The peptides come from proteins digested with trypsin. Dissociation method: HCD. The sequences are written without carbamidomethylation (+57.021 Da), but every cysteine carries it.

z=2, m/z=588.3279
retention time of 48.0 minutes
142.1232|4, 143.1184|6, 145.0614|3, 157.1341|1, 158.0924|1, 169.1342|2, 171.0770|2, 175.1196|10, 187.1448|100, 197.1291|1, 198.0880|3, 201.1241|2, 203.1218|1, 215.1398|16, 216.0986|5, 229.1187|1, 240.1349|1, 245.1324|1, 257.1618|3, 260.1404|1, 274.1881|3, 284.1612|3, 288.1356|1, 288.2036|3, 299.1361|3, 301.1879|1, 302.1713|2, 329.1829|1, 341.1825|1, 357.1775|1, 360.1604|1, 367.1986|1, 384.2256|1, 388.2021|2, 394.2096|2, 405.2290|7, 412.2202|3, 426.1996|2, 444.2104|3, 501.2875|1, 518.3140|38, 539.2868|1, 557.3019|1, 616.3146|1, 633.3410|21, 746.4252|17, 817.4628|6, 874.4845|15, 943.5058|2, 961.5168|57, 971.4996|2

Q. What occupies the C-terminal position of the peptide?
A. Arginine, symbol R.

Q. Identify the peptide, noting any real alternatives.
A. TLSGALDIMVR (prob. 99%)

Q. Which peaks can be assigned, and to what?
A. 145.0614 internal-SG; 158.0924 y1-NH3; 175.1196 y1; 187.1448 a2; 197.1291 b2-H2O; 198.0880 internal-SGA-H2O; 201.1241 internal-LS; 215.1398 b2; 216.0986 internal-SGA; 229.1187 internal-LD; 245.1324 internal-IM; 257.1618 y2-NH3; 274.1881 y2; 284.1612 b3-H2O; 302.1713 b3; 329.1829 internal-LSGA; 341.1825 b4-H2O; 357.1775 internal-GALD; 360.1604 internal-DIM; 388.2021 y3-NH3; 405.2290 y3; 412.2202 b5-H2O; 501.2875 y4-NH3; 518.3140 y4; 616.3146 y5-NH3; 633.3410 y5; 746.4252 y6; 817.4628 y7; 874.4845 y8; 943.5058 y9-H2O; 961.5168 y9

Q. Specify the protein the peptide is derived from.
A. Erythroid differentiation-related factor 1 (EDRF1, Q3B7T1), residues 1103 to 1113.

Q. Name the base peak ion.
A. m/z 187.1448 = a2; the first 2 residues (TL), charge 1+, minus CO.

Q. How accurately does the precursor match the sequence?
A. Computed m/z 588.3263, giving +2.8 ppm error.